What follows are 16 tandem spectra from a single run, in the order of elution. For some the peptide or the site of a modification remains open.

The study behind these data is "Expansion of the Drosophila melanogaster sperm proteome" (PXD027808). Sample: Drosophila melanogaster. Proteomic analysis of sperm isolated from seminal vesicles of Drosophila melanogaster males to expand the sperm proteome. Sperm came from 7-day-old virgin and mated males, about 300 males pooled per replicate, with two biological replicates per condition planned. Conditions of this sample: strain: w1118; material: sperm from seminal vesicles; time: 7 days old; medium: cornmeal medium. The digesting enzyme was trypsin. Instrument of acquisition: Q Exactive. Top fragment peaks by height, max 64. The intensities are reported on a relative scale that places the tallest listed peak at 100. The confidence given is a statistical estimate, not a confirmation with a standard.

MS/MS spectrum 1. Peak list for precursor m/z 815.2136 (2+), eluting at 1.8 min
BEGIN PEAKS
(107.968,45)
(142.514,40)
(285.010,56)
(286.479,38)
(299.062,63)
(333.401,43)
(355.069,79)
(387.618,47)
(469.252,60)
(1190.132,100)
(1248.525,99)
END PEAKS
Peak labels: none made
Plausible peptides: unidentified

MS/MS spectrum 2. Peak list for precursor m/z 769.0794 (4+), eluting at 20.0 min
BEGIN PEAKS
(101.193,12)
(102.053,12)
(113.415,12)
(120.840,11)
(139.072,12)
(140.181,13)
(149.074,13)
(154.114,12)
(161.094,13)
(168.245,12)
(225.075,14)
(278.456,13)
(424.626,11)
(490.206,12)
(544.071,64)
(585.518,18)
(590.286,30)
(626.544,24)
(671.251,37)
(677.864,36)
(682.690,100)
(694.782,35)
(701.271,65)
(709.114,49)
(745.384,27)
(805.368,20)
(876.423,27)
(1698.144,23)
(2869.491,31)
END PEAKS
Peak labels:
- 161.094: a(2)
- 590.286: y(5)
- 701.271: b(14)-H2O^2+
- 805.368: y(7)
- 876.423: y(8)
Plausible peptides: {"TSSSSSHSNSQNSQSSSSQSSQASQSEAQR": 0.60, "something unlisted": 0.40}

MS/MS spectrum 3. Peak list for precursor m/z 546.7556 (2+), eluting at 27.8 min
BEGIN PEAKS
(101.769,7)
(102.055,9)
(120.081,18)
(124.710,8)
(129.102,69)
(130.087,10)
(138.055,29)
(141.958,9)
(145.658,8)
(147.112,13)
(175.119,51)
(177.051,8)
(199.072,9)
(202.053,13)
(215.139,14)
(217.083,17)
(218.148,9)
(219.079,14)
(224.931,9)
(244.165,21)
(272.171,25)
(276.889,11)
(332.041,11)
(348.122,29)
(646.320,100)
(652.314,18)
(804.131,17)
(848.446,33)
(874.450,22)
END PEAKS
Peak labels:
- 102.055: immonium E
- 129.102: y(1)-H2O
- 130.087: y(1)-NH3
- 147.112: y(1)
- 218.148: y(2)
- 219.079: b(2)
- 348.122: b(3)
- 646.320: y(6)
Plausible peptides: {"AM(ox)EVPPSM(ox)AK": 0.85, "something unlisted": 0.15}
Monoisotopic mass: 1091.4991 Da | Precursor mass error: -2.3 ppm | Explained intensity: 41% | Organism: Drosophila melanogaster

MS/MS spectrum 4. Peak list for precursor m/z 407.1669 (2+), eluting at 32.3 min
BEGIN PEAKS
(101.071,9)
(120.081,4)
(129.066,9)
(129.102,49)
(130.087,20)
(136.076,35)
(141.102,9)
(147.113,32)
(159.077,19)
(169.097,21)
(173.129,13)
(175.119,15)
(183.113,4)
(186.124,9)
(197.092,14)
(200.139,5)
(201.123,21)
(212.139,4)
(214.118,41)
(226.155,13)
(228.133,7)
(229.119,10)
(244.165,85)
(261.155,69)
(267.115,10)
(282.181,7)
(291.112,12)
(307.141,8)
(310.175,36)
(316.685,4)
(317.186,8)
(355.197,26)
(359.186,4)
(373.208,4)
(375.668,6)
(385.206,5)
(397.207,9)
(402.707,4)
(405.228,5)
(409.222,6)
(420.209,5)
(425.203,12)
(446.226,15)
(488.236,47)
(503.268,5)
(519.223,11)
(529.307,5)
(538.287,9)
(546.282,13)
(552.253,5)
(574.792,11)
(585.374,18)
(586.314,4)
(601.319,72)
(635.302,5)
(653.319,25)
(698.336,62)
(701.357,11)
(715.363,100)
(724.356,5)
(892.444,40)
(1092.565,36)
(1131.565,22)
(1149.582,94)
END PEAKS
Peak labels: none made
Plausible peptides: unassigned

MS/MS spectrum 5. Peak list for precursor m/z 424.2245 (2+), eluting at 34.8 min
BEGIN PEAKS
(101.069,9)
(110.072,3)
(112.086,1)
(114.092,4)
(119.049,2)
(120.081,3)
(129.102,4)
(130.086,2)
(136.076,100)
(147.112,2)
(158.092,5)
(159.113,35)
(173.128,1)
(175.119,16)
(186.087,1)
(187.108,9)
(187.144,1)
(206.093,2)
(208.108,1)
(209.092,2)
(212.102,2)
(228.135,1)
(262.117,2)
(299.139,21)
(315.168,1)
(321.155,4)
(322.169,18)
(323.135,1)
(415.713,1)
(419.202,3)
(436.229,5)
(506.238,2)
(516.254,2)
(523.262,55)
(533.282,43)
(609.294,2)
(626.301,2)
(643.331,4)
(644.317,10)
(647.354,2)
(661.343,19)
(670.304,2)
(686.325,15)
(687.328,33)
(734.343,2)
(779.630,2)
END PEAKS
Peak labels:
- 112.086: immonium R-NH3
- 120.081: immonium F
- 158.092: y(1)-NH3
- 159.113: a(2)
- 175.119: y(1)
- 187.108: b(2)
- 315.168: b(3)
- 415.713: precursor-NH3^2+
- 419.202: y(3)-NH3
- 436.229: y(3)
- 516.254: y(4)-NH3
- 533.282: y(4)
- 644.317: y(5)-NH3
- 661.343: y(5)
Plausible peptides: {"SVQPNFR": 0.65, "something unlisted": 0.35}

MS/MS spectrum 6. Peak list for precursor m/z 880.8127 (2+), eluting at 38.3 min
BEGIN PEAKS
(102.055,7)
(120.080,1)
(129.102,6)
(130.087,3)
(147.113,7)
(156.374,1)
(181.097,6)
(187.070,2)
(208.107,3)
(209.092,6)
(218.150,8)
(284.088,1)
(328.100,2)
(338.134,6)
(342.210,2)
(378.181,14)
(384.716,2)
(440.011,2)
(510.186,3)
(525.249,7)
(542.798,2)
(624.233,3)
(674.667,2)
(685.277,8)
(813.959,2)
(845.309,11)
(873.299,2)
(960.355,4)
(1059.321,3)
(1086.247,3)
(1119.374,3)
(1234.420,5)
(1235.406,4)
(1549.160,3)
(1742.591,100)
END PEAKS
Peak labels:
- 102.055: immonium E
- 120.080: immonium F
- 129.102: y(1)-H2O
- 130.087: y(1)-NH3
- 147.113: y(1)
- 208.107: b(2)-H2O
- 209.092: b(2)-NH3
- 218.150: y(2)
- 338.134: b(3)-NH3
- 378.181: y(3)
- 510.186: b(5)-NH3
- 525.249: y(4)
- 685.277: y(5)
- 845.309: y(6)
- 1059.321: b(9)-NH3
- 1119.374: y(8)
- 1234.420: y(9)
Plausible peptides: {"QPEGDDC(cam)NC(cam)C(cam)FC(cam)AK": 0.99}
Monoisotopic mass: 1759.6059 Da | Precursor mass error: +2.8 ppm | Explained intensity: 41% | Organism: Drosophila melanogaster

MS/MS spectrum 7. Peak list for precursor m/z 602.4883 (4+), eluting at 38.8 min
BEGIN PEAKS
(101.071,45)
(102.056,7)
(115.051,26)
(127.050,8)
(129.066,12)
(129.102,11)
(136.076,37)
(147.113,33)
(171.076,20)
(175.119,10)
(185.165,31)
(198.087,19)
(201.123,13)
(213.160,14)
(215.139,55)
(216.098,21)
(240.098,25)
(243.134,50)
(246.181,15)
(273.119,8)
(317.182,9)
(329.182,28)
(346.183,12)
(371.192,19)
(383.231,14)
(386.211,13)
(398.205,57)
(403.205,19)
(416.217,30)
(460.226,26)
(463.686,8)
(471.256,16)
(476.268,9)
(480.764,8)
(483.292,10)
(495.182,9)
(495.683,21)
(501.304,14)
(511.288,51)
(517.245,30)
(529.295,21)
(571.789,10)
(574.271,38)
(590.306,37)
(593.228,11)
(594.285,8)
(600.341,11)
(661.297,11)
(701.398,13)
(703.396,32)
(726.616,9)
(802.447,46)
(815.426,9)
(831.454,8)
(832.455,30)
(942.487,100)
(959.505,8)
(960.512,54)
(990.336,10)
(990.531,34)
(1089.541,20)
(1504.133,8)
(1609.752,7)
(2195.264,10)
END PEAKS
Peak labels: none made
Plausible peptides: not identified

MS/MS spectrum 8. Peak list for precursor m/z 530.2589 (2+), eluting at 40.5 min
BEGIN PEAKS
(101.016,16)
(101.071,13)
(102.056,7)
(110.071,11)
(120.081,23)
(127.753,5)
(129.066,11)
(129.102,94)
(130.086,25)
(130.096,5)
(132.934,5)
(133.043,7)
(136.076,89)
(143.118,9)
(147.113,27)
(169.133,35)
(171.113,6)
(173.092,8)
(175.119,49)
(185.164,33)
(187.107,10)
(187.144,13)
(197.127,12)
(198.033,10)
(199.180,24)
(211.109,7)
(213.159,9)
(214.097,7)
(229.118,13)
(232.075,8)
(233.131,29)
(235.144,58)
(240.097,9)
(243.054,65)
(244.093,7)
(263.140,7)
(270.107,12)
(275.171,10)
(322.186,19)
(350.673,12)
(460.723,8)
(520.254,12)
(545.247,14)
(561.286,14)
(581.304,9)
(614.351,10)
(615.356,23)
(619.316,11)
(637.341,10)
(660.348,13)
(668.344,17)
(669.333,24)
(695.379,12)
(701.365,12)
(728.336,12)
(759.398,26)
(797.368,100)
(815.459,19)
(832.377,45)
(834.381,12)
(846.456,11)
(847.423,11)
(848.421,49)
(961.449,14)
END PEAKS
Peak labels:
- 102.056: immonium E
- 120.081: immonium F
- 136.076: immonium Y
- 175.119: y(1)
- 235.144: a(2)
- 263.140: b(2)
- 581.304: y(5)
- 668.344: y(6)
Plausible peptides: {"VYESGFTTR": 0.65, "something unlisted": 0.35}

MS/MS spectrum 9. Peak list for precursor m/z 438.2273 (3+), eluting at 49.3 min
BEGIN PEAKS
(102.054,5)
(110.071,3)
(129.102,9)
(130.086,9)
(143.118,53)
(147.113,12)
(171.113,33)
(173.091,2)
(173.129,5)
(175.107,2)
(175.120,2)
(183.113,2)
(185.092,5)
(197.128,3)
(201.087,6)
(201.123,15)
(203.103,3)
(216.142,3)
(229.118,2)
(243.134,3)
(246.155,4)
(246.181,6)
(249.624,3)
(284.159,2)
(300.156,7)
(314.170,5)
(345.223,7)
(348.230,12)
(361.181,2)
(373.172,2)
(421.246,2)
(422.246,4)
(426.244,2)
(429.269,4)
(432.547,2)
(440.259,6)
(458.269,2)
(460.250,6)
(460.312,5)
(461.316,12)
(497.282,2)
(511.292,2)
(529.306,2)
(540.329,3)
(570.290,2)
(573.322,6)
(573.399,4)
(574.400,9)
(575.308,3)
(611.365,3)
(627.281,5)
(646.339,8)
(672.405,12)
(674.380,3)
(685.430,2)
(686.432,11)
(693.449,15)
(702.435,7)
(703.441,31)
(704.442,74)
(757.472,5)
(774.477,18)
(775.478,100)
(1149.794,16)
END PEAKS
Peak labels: none made
Plausible peptides: no reliable match

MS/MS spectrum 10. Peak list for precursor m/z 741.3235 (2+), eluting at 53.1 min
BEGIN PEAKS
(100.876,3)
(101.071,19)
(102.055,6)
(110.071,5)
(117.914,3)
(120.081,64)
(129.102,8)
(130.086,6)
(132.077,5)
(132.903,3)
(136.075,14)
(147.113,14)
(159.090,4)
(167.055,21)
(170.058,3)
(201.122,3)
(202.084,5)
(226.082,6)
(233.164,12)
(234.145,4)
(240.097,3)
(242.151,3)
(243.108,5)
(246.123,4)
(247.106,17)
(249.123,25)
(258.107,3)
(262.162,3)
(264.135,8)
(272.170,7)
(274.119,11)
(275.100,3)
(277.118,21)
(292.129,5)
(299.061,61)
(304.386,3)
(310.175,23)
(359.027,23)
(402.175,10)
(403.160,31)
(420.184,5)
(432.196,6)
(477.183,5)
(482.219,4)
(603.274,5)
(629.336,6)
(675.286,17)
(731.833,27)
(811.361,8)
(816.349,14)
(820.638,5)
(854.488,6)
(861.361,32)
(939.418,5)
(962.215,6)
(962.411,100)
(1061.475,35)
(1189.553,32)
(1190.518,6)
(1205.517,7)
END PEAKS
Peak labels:
- 101.071: immonium Q
- 102.055: immonium E
- 120.081: immonium F
- 129.102: y(1)-H2O
- 130.086: y(1)-NH3
- 136.075: immonium Y
- 147.113: y(1)
- 249.123: a(2)
- 277.118: b(2)
- 310.175: y(2)
- 816.349: y(6)
- 1205.517: y(9)
Plausible peptides: {"FENQFNNYDYK": 0.75, "something unlisted": 0.25}
Probable second peptide in the scan: QYQVTWNEC(cam)PR (2+), giving y(2) 272.170, b(2) 292.129, b(3) 420.184, y(5) 675.286, y(6) 861.361, y(7) 962.411, y(8) 1061.475

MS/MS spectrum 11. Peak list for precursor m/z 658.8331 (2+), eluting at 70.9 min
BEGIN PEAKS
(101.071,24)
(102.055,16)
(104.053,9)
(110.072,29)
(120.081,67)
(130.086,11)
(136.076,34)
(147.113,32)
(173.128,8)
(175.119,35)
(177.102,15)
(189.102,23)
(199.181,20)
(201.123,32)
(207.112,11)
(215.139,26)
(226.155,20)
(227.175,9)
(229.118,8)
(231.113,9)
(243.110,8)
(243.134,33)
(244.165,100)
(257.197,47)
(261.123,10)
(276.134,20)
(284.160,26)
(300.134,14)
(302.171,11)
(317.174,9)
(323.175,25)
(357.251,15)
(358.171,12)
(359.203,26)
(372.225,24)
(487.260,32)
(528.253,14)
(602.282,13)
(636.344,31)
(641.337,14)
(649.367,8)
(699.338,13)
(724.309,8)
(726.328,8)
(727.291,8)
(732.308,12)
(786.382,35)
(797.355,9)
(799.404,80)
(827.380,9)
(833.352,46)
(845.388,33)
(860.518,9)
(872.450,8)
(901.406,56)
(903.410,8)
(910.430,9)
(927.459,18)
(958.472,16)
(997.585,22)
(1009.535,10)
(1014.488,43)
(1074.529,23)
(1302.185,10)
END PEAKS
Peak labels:
- 101.071: immonium Q
- 102.055: immonium E
- 120.081: immonium F
- 136.076: immonium Y
- 175.119: y(1)
- 215.139: a(2)
- 243.134: b(2)
- 602.282: y(9)^2+
- 636.344: y(5)
- 799.404: y(6)
- 910.430: y(7)-NH3
- 927.459: y(7)
- 1074.529: y(8)
Plausible peptides: {"LEFQYFTNVR": 0.90}
Monoisotopic mass: 1315.6561 Da | Precursor mass error: -3.4 ppm | Explained intensity: 29%

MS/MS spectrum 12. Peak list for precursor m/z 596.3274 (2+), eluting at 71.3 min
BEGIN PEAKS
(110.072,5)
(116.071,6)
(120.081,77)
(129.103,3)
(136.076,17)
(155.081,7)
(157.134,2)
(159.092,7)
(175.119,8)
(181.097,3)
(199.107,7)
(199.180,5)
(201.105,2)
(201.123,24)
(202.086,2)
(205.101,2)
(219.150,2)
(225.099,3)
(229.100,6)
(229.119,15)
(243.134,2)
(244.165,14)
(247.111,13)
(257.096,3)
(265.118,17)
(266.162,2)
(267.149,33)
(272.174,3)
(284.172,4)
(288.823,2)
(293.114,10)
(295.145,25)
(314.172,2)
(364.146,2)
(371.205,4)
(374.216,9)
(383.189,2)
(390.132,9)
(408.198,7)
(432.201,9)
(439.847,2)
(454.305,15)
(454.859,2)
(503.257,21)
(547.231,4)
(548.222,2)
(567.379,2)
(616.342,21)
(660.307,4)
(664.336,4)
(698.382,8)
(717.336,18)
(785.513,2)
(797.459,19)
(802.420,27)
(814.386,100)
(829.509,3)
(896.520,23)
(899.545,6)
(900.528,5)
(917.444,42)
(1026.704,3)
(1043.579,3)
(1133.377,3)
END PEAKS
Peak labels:
- 120.081: immonium F
- 129.103: y(1)-H2O
- 136.076: immonium Y
- 244.165: y(2)
- 265.118: a(2)
- 293.114: b(2)
- 364.146: b(3)
- 454.305: y(4)
- 567.379: y(5)
- 899.545: y(8)
Plausible peptides: {"YEAFNIPLPK": 0.40, "something unlisted": 0.60}

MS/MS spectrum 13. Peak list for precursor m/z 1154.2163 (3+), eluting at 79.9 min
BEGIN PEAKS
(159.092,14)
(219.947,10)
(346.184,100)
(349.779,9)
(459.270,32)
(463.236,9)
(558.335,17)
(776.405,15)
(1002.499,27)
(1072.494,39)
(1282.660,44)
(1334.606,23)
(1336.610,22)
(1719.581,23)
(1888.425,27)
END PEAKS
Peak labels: none made
Plausible peptides: no reliable match

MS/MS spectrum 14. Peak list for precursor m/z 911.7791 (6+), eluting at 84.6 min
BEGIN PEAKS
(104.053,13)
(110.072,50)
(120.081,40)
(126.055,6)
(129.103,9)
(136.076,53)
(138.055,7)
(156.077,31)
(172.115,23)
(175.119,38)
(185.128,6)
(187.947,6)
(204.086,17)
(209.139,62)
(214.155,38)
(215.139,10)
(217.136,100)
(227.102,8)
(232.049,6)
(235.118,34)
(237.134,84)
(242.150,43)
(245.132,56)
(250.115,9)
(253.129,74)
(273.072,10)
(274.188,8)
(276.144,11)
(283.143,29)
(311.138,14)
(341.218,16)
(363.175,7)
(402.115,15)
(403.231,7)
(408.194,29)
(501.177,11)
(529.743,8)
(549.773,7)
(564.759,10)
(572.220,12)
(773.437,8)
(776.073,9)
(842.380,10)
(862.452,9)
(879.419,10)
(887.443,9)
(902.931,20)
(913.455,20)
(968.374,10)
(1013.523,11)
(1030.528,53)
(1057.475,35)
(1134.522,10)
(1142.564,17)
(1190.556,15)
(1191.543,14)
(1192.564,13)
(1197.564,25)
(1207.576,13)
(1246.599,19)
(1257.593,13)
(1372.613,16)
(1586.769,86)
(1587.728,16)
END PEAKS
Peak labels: none made
Plausible peptides: unidentified

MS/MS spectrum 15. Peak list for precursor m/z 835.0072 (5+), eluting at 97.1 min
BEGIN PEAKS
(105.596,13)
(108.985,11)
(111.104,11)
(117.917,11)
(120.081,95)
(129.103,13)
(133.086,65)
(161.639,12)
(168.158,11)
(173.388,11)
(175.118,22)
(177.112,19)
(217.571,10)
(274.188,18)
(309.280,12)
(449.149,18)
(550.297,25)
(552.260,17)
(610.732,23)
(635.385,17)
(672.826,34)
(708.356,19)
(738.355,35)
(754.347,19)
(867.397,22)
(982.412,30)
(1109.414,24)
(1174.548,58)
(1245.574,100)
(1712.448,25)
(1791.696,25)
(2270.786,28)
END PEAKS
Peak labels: none made
Plausible peptides: no reliable match

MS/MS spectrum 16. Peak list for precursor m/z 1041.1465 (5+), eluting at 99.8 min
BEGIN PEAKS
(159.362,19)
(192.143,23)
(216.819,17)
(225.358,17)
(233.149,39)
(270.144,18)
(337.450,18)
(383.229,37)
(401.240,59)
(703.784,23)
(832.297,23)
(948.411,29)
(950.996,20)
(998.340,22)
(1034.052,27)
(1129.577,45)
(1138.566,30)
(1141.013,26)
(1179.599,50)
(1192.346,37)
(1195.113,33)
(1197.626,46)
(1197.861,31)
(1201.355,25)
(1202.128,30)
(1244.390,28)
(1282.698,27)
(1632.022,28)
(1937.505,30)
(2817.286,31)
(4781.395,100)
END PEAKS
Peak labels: none made
Plausible peptides: unidentified